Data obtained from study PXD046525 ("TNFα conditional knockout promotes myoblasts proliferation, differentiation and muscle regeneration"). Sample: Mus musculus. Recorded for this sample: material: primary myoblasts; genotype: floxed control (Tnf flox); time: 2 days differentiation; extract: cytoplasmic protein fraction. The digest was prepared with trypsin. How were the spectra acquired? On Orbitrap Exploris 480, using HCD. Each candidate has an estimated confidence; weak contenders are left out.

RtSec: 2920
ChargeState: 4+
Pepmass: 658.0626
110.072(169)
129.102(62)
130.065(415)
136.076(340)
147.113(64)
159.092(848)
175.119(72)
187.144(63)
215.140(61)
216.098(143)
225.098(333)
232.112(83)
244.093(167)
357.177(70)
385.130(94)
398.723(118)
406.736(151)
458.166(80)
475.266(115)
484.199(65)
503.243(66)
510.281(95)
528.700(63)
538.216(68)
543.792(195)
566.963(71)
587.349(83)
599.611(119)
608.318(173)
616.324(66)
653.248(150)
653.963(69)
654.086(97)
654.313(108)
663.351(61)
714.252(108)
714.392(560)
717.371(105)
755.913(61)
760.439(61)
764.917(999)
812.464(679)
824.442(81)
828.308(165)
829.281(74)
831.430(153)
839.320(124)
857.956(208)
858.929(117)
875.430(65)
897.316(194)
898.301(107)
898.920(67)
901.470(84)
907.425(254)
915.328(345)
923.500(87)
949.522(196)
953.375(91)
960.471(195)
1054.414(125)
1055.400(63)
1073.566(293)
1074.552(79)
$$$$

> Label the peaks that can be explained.
m/z 110.07: immonium H
m/z 159.09: immonium W
m/z 175.12: y1
m/z 187.14: int TL-28
m/z 215.14: int TL
m/z 225.10: b2
m/z 385.13: b3
m/z 406.74: y7^2
m/z 458.17: b8^2
m/z 475.27: y8^2
m/z 484.20: b4
m/z 510.28: y13^3
m/z 543.79: y9^2
m/z 587.35: y5
m/z 608.32: y10^2
m/z 714.25: b6
m/z 714.39: y12^2
m/z 755.91: y13-18^2
m/z 764.92: y13^2
m/z 812.46: y7
m/z 857.96: y14^2
m/z 897.32: b8-18
m/z 898.30: b8-17
m/z 901.47: y15^2
m/z 915.33: b8
m/z 949.52: y8

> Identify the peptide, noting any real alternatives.
SHC(+57.02)VDDNSWTLVEHHPQLGLER
Confidence: 0.99

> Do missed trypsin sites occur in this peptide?
Zero missed sites.

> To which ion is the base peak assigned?
What appears at m/z 764.917 is y13^2, namely the last 13 residues (TLVEHHPQLGLER), charge 2+.

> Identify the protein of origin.
Growth factor receptor-bound protein 10 (Grb10, Q60760), residues 229 to 250.